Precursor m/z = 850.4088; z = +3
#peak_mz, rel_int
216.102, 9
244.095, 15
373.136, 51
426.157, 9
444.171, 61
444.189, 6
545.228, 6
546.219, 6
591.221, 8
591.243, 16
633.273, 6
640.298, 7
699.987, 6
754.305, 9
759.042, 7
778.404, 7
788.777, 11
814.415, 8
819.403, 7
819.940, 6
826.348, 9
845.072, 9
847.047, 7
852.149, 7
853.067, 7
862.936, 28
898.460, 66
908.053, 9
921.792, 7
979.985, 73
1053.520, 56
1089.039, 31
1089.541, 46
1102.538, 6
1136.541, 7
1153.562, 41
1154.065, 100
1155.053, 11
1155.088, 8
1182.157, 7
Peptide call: (+57.02)-DAEAFYASEVLSTNFKDSEAAVK
Est. probability: 35%
Neutral mass: 2548.205 Da
Fragment ions: 862.936 y16++; 898.460 y17++ +A; 979.985 y18++ +Y; 1053.520 y19++ +F; 1089.039 y20++ +A; 1153.562 y21++ +E; 244.095 b2 +(+57.02)-DA; 373.136 b3 +E; 444.171 b4 +A; 591.243 b5 +F; 754.305 b6 +Y; 426.157 b4-H2O; 1089.541 y20++ M+1; 1154.065 y21++ M+1

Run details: The biological source of the sample is Bos taurus. The sample: material: feces; setting: rewilded free-ranging herd, forest and coastal foraging; extract: microbial cell protein, in-gel tryptic digest. Protein cleavage by trypsin. Instrument used: timsTOF Pro.